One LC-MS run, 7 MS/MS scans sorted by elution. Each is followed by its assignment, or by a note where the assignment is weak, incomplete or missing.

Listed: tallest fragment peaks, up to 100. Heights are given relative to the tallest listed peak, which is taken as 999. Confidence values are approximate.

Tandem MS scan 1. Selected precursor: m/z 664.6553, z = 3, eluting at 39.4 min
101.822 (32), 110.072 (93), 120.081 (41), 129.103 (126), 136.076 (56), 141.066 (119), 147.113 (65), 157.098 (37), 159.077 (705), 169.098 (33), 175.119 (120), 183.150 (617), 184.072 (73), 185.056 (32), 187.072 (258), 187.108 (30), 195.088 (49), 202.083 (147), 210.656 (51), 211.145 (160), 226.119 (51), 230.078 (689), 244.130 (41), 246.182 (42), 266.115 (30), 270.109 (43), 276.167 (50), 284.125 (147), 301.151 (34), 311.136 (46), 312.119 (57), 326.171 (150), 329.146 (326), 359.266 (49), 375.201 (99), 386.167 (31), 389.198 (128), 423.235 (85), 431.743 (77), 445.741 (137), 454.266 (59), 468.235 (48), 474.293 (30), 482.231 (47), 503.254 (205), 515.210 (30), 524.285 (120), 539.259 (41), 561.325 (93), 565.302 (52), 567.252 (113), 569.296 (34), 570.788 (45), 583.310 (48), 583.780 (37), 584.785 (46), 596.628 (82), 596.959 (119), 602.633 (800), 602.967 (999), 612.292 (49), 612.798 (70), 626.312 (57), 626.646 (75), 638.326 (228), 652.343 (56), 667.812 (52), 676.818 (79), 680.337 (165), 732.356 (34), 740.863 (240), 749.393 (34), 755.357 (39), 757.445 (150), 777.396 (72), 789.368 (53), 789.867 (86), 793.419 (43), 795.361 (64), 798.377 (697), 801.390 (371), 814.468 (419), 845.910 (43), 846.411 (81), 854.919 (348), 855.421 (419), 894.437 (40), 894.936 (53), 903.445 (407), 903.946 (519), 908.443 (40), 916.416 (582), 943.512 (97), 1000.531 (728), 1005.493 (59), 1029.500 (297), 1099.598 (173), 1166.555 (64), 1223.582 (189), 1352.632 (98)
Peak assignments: 110.072 Imm-H, 120.081 Imm-F, 136.076 Imm-Y, 159.077 a2+, 175.119 y1+, 187.072 b2+, 266.115 b3-H2O+, 276.167 y2+, 284.125 b3+, 326.171 int. PID, 423.235 y3+, 454.266 int. PIDK, 482.231 b9++, 524.285 y4+, 583.310 int. PIDKE, 583.780 y9++, 602.633 y15+++, 602.967 y15+++ isotope, 612.292 y10++, 612.798 y10++ isotope, 626.312 y16+++, 626.646 y16+++ isotope, 638.326 y5+, 667.812 y11-H2O++, 676.818 y11++, 732.356 y12-NH3++, 740.863 y12++, 789.368 y13-H2O++, 789.867 y13-NH3++, 798.377 y13++, 801.390 y6+, 845.910 y14-H2O++, 846.411 y14-NH3++, 854.919 y14++, 855.421 y14++ isotope, 894.437 y15-H2O++, 894.936 y15-NH3++, 903.445 y15++, 903.946 y15++ isotope, 916.416 y7+, 1029.500 y8+, 1166.555 y9+, 1223.582 y10+, 1352.632 y11+
Possible sequences:
1. DAPIDKEGHLDYNTFTR - 75%
Precursor neutral mass: 1990.944 Da

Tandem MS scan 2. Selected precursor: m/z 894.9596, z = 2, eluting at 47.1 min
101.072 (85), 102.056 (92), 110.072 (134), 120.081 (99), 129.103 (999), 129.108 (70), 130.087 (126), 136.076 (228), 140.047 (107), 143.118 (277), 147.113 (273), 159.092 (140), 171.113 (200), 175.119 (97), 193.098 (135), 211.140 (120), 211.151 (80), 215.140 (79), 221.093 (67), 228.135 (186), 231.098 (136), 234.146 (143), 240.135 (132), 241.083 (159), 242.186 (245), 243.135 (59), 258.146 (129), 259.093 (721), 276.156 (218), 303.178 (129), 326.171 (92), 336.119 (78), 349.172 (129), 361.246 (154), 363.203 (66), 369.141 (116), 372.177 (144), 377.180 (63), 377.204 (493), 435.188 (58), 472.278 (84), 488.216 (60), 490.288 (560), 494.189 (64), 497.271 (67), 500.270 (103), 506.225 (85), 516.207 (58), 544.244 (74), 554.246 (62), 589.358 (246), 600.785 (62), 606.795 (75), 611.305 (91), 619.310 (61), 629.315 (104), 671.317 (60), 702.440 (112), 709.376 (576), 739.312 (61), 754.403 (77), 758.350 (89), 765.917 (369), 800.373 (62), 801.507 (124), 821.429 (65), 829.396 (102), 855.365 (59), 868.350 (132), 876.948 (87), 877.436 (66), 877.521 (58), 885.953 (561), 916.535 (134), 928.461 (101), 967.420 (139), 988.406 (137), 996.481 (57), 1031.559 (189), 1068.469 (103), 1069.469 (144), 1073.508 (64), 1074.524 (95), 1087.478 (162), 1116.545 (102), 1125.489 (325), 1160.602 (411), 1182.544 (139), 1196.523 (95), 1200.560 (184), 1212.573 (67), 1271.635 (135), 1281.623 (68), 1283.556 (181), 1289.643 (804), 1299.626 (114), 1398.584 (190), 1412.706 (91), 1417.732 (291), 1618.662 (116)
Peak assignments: 102.056 a1+, 129.103 y1-H2O+, 130.087 y1-NH3+, 147.113 y1+, 215.140 int. LT, 231.098 a2+, 241.083 b2-H2O+, 242.186 int. IK, 243.135 int. EI, 258.146 y2-H2O+, 259.093 b2+, 276.156 y2+, 372.177 b3+, 377.204 y3+, 472.278 y4-H2O+, 490.288 y4+, 500.270 b4+, 544.244 b9++, 589.358 y5+, 600.785 b10++, 611.305 b5-H2O+, 629.315 b5+, 702.440 y6+, 709.376 y12++, 758.350 b6+, 765.917 y13++, 801.507 y7+, 821.429 y14-H2O++, 855.365 b7-H2O+, 885.953 p-H2O++, 916.535 y8+, 988.406 b8+, 1031.559 y9+, 1069.469 b9-H2O+, 1087.478 b9+, 1160.602 y10+, 1182.544 b10-H2O+, 1200.560 b10+, 1271.635 y11-H2O+, 1281.623 b11-H2O+, 1289.643 y11+, 1299.626 b11+, 1412.706 b12+, 1417.732 y12+
Possible sequences:
1. EEIKEEDDVLVLTEK - 99%
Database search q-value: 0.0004 | Precursor neutral mass: 1787.905 Da

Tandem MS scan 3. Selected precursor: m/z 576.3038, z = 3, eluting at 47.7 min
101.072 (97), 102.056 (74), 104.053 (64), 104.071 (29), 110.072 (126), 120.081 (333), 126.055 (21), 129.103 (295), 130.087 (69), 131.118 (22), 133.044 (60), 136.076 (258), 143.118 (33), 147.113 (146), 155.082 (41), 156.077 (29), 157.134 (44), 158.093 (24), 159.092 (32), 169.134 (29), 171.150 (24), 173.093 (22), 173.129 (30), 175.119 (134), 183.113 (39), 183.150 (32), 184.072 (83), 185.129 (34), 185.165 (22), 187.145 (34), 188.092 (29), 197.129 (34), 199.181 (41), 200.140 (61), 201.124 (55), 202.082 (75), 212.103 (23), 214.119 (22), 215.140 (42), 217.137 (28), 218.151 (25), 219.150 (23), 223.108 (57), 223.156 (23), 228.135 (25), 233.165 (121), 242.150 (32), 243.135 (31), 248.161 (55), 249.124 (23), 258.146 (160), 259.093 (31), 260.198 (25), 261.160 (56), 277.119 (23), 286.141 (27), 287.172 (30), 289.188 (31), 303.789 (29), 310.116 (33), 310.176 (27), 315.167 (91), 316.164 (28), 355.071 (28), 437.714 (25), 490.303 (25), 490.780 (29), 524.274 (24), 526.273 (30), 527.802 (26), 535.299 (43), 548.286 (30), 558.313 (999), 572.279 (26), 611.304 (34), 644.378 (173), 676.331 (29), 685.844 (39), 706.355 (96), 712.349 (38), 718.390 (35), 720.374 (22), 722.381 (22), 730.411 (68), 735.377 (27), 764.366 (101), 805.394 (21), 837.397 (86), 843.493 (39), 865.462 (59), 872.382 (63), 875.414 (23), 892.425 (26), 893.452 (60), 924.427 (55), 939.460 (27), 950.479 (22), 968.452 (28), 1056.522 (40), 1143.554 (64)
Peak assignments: 102.056 Imm-E, 120.081 Imm-F, 129.103 y1-H2O+, 130.087 y1-NH3+, 133.044 Imm-C(cam), 147.113 y1+, 248.161 y2+, 490.303 b4+, 524.274 y4+, 611.304 y5+, 644.378 b6+, 712.349 y6+, 872.382 y7+
Possible sequences:
1. KLFTPGPLC[Carbamidomethyl]TSFETK isolated at M+1 - 95%
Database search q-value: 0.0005 | Precursor neutral mass: 1725.890 Da (M+1 peak)

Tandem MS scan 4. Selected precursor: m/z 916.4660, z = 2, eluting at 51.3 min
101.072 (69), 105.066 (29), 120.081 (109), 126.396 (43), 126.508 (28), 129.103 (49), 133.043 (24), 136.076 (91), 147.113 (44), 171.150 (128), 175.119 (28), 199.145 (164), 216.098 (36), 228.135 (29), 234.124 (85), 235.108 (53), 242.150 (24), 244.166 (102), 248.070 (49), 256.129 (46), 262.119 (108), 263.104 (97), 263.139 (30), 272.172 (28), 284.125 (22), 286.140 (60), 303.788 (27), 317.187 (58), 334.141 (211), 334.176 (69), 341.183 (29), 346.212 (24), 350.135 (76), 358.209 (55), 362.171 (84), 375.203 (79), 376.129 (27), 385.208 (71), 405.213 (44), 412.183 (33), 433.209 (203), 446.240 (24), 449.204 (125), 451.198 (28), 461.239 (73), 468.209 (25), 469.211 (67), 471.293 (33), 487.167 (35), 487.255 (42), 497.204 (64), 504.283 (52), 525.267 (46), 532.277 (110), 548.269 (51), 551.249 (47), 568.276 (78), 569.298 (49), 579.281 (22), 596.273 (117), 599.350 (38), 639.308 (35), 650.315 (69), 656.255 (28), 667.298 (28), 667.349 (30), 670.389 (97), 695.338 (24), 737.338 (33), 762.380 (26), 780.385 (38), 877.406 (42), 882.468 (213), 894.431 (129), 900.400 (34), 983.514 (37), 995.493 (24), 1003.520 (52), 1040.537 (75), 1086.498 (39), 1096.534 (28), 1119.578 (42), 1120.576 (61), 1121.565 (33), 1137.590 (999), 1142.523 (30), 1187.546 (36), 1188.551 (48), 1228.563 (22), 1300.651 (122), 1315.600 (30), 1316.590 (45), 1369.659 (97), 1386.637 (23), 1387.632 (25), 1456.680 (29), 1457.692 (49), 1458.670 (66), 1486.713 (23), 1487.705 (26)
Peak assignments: no ion series assigned
Possible sequences: not identified
Precursor neutral mass: 1830.917 Da

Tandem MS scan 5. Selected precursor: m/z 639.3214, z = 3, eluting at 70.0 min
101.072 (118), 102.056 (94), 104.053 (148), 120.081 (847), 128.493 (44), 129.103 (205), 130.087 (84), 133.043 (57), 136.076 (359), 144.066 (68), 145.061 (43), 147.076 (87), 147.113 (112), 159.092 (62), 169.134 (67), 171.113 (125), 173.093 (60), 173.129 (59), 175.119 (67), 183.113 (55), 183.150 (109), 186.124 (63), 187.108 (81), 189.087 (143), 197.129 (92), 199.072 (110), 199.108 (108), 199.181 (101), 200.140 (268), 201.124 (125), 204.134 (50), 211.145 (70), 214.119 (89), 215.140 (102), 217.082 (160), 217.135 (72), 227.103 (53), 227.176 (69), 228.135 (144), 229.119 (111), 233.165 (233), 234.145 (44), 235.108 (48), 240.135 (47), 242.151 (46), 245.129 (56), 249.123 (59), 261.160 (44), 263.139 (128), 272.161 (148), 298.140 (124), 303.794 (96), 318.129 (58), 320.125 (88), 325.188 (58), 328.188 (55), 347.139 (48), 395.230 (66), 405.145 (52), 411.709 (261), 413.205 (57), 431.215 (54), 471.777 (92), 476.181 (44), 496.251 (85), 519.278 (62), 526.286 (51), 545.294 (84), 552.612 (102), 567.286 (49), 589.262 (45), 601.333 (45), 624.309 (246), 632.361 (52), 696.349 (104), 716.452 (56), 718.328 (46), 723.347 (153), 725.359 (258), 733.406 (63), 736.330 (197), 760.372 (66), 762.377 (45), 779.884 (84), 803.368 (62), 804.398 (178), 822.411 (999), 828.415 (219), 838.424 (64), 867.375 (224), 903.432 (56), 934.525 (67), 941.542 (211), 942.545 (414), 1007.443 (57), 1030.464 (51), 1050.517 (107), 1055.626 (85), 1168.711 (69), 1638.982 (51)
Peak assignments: 101.072 Imm-Q, 102.056 Imm-E, 104.053 Imm-M, 120.081 Imm-F, 175.119 y1+, 347.139 int. AM[Oxidation]Q, 405.145 int. M[Oxidation]QE, 411.709 y8++, 476.181 int. AM[Oxidation]QE, 496.251 y4+, 567.286 y5+, 589.262 b5+, 624.309 y6+, 718.328 b6-H2O+, 725.359 y7+, 736.330 b6+, 804.398 y8-H2O+, 822.411 y8+, 867.375 b7+
Possible sequences:
1. LAM[Oxidation]QEFMLLPTGASSFR isolated at M+1 - 99%
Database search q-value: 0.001 | Precursor neutral mass: 1914.942 Da (M+1 peak)

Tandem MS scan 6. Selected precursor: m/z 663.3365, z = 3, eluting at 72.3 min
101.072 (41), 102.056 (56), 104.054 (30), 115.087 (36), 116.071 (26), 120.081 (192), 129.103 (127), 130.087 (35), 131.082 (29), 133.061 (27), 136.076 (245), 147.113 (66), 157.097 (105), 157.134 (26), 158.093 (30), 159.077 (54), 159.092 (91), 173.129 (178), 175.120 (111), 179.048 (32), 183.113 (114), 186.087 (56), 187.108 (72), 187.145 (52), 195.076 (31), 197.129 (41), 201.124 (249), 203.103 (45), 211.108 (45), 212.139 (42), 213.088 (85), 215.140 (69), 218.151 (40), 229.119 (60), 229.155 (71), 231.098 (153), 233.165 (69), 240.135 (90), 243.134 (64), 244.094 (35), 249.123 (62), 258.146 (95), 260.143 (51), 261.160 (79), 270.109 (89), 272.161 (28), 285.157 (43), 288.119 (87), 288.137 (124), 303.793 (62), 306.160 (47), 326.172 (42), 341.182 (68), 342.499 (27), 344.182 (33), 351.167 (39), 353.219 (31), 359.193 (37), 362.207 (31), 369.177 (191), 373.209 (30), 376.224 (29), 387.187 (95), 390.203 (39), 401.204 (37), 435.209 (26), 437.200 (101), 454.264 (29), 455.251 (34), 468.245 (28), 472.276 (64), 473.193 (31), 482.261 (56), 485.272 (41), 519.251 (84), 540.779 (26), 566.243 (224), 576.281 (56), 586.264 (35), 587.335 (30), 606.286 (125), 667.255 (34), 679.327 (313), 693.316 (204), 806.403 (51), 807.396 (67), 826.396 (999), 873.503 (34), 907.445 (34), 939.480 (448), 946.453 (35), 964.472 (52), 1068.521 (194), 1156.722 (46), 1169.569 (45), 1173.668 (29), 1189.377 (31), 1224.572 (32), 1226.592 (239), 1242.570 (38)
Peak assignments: 102.056 Imm-E, 120.081 Imm-F, 136.076 Imm-Y, 158.093 y1-NH3+, 173.129 a2+, 175.120 y1+, 183.113 b2-H2O+, 201.124 b2+, 270.109 int. TGE-H2O, 272.161 b3+, 285.157 int. ANV, 288.119 int. TGE, 359.193 int. GTLS, 369.177 b4-NH3+, 468.245 b5-NH3+, 485.272 b5+, 519.251 y5+, 606.286 y6+, 693.316 y7+, 806.403 y8+, 907.445 y9+, 946.453 y10-H2O+, 964.472 y10+
Possible sequences:
1. SLANVLFGGYGTLSSGTGER isolated at M+2 - 75%
2. SLAN[Deamidated]VLFGGYGTLSSGTGER isolated at M+1 - 25%
The extra dalton could be deamidation or an isotope peak.
Precursor neutral mass: 1986.988 Da (M+2 peak)

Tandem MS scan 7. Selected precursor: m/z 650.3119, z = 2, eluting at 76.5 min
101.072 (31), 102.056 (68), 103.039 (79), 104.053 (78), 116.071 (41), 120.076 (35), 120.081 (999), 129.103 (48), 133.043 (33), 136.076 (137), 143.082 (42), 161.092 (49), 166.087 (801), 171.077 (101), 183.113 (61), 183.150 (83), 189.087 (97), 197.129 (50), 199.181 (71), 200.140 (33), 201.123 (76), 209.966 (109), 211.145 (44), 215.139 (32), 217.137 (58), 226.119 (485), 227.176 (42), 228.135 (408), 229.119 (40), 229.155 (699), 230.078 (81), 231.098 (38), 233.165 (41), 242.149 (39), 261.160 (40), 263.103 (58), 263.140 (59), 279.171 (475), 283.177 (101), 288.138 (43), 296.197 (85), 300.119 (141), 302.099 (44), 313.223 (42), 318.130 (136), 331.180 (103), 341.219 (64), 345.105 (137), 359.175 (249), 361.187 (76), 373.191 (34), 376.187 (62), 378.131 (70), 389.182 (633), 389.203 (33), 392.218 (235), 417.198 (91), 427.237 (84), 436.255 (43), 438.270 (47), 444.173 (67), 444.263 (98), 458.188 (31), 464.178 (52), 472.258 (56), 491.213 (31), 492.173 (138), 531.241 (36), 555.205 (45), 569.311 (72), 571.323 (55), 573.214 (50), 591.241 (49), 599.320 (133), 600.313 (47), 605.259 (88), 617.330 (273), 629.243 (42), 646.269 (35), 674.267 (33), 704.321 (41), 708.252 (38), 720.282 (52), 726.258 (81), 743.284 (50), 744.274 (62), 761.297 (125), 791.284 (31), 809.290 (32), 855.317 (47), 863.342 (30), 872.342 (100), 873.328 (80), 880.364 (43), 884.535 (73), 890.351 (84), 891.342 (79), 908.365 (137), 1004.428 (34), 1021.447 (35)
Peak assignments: 102.056 Imm-E, 120.081 Imm-F, 161.092 a2+, 166.087 y1+, 171.077 b2-H2O+, 189.087 b2+, 261.160 y2-H2O+, 279.171 y2+, 300.119 b3-H2O+, 318.130 b3+, 345.105 int. NDD, 376.187 int. DFI, 378.131 int. DDF, 389.203 a4+, 417.198 b4+, 444.173 int. VNDD, 458.188 int. EVND, 491.213 int. DDFI, 492.173 int. NDDF, 531.241 b5+, 629.243 b6-NH3+, 646.269 b6+, 743.284 b7-H2O+, 744.274 b7-NH3+, 761.297 b7+, 880.364 a8+, 890.351 b8-H2O+, 891.342 b8-NH3+, 908.365 b8+, 1004.428 b9-NH3+, 1021.447 b9+
Possible sequences:
1. STEVNDDFIIF - 99%
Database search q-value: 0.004 | Precursor neutral mass: 1298.609 Da

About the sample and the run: The sample material stems from Actinia fragacea. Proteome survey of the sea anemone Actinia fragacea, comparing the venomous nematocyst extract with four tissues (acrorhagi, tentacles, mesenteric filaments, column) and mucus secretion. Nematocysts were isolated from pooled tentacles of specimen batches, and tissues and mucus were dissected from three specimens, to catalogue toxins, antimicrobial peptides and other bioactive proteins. Recorded for this sample: extract: SDT buffer protein extract, trypsin digest. Digest: trypsin. For these measurements the instrument was Q Exactive HF and fragmentation was done by HCD.